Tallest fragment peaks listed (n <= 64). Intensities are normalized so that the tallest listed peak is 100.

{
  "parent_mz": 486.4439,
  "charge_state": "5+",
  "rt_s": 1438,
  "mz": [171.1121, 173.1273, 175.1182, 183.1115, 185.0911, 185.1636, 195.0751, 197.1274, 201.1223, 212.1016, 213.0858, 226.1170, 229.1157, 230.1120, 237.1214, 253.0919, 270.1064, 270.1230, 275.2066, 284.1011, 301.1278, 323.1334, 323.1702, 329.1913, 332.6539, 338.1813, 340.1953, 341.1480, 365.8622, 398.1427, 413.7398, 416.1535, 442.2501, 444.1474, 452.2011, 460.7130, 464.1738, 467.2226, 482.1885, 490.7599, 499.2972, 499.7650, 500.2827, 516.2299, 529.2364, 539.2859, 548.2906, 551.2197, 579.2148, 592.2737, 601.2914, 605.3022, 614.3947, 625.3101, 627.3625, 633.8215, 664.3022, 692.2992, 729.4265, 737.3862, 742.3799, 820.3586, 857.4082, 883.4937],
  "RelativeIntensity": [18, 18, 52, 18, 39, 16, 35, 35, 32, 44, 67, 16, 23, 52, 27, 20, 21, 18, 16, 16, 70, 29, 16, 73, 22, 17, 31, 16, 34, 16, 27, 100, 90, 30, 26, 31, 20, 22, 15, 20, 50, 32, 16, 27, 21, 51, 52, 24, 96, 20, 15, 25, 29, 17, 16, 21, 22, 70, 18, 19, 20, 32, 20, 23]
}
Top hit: YHDYLQTQIGNPDGPDKPNKK
Probability: 0.99
Modifications: none; Elemental formula: C107H162N30O35; Monoisotopic mass: 2427.1819 Da; Precursor mass error: +0.5 ppm; Share of listed intensity explained: 61%; Backbone bonds with an ion: 13 of 20; Source protein: fructose-bisphosphate aldolase (FbaC2, Q84X64); Protein positions: 366-386; Protein's organism: Phaeodactylum tricornutum; Measured neutral mass: 2427.183 Da; Order not fixed by the main ion series: Y1-H2, T7-I9, G10-N11, K17-N19
What each peak is: [(275.2066, "y2"), (614.3947, "y5"), (729.4265, "y6"), (413.7398, "y7^2"), (883.4937, "y8"), (442.2501, "y8^2"), (499.7650, "y9^2"), (548.2906, "y10^2"), (365.8622, "y10^3"), (633.8215, "y12^2"), (301.1278, "b2"), (416.1535, "b3"), (579.2148, "b4"), (692.2992, "b5"), (820.3586, "b6"), (490.7599, "y9-18^2"), (539.2859, "y10-18^2"), (625.3101, "y12-17^2"), (398.1427, "b3-18"), (452.2011, "b7-18^2"), (516.2299, "b8-18^2"), (551.2197, "a4"), (664.3022, "a5"), (171.1121, "int. IG"), (185.0911, "int. PD-28"), (212.1016, "int. NP"), (213.0858, "int. PD"), (230.1120, "int. QT"), (253.0919, "int. HD"), (270.1064, "int. PDG"), (340.1953, "int. KPN"), (482.1885, "int. PDGPD"), (529.2364, "int. HDYL")]

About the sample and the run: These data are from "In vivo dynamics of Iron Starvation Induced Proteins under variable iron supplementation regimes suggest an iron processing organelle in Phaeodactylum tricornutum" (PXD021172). The sample under study is from Phaeodactylum tricornutum. Experimental condition: material: cells. Peptides were generated by digestion with trypsin. Instrument: Q Exactive Plus.